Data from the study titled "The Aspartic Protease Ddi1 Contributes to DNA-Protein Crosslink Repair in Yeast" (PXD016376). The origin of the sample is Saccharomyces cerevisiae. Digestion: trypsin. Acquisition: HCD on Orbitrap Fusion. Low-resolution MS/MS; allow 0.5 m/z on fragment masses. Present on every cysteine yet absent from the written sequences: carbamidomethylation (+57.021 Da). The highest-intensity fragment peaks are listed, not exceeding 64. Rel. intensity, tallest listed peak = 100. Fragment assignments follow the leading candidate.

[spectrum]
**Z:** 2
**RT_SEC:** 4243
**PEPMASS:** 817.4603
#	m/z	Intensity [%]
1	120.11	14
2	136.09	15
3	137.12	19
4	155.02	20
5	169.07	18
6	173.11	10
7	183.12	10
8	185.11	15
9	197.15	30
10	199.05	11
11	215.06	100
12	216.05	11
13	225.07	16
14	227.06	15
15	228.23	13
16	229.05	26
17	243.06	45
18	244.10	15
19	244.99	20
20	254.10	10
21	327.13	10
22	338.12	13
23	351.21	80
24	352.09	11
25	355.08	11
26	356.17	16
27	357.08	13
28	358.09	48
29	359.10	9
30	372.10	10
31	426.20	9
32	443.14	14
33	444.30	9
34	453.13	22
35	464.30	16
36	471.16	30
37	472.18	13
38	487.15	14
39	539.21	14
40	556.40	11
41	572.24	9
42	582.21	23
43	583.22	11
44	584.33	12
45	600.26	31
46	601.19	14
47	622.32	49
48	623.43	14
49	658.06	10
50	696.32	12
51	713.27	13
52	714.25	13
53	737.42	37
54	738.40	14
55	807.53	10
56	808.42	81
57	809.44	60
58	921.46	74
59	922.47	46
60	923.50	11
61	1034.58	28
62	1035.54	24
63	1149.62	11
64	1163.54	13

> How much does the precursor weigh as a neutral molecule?
1632.906 Da; that is (m/z − 1.00728) times 2.

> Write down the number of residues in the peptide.
Peptide length = 15 residues.

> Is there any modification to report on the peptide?
Yes, record a heavy SILAC label on K15.

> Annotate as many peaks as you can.
y1 at 155.02 | y2 at 254.10 | y3 at 351.21 | y4 at 464.30 | y6 at 622.32 | y7 at 737.42 | y9 at 921.46 | y10 at 1034.58 | y11 at 1163.54 | b2 at 243.06 | b3 at 356.17 | b4 at 471.16 | b5 at 600.26 | b6 at 713.27 | y1-H2O at 137.12 | b2-H2O at 225.07 | b3-H2O at 338.12 | b4-H2O at 453.13 | b5-H2O at 582.21 | a2 at 215.06 | a4 at 443.14 | a5 at 572.24 | y13²⁺ or b6-NH3 at 696.32 | y3 M+1 at 352.09 | b4 M+1 at 472.18 | b5-H2O M+1 at 583.22 | b5 M+1 at 601.19 | y6 M+1 at 623.43 | y7 M+1 at 738.40 | y9 M+1 at 922.47 | y10 M+1 at 1035.54

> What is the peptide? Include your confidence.
EILDELIADGTLPVK[Label:13C(6)15N(2)]
How sure: 0.99
Other candidates: none in contention

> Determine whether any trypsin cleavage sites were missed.
The peptide contains none.

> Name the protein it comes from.
Chromo domain-containing protein 1 (CHD1, P32657), residues 1030 to 1044.

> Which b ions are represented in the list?
b2, b3, b4, b5 and b6.